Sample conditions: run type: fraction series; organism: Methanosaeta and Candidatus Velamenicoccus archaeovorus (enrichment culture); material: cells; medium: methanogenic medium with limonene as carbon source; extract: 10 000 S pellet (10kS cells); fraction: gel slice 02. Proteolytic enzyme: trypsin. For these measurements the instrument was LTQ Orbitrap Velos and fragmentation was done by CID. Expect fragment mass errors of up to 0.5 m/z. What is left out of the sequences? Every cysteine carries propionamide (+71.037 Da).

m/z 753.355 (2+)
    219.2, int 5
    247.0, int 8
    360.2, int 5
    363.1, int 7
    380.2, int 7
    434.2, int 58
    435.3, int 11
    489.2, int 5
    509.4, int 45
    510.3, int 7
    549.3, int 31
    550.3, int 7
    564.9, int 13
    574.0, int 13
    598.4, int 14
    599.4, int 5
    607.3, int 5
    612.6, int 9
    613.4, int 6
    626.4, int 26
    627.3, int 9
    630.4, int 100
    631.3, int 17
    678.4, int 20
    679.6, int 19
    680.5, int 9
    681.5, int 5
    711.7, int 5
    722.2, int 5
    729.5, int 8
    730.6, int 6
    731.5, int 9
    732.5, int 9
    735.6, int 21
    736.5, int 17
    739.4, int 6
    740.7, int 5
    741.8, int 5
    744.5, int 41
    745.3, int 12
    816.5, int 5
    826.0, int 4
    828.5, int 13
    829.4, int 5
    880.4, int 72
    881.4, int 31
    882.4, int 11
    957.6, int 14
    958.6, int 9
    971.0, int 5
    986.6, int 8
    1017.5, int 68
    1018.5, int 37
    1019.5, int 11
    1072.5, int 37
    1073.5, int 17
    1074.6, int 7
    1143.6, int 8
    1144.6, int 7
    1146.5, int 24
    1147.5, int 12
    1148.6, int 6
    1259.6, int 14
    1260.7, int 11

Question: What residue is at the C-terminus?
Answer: R, that is, arginine.

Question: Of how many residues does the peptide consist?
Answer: Residues: 13.

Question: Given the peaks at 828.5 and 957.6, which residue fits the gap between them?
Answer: The step is 129.1; glutamate (E) has residue mass 129.0 and matches it.

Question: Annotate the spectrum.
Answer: 630.4 [y11 2+]; 880.4 [y8]; 1017.5 [y9]; 434.2 [y4]; 509.4 [y9 2+]; 744.5 [precursor-H2O 2+]; 1072.5 [b9]; 1018.5 [y9 13C]; 881.4 [y8 13C]; 549.3 [y5]; 626.4 [b5]; 1146.5 [y10]; 678.4 [y6]; 1073.5 [b9 13C]; 957.6 [b8]; 1259.6 [y11]; 598.4 [a5]; 828.5 [b7]; 564.9 [y10-H2O 2+]; 574.0 [y10 2+]; 1147.5 [y10 13C]; 435.3 [y4 13C]; 1260.7 [y11 13C]; 958.6 [b8 13C]; 627.3 [b5 13C]; 1143.6 [b10]; 247.0 [b2]; 550.3 [y5 13C]; 1144.6 [b10 13C]; 363.1 [y3]; 739.4 [b6-H2O]; 360.2 [b3]; 829.4 [b7 13C]; 489.2 [b4]; 219.2 [a2]

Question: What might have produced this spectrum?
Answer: FVLEHMAEDASTR
Confidence in the match: confident, 99%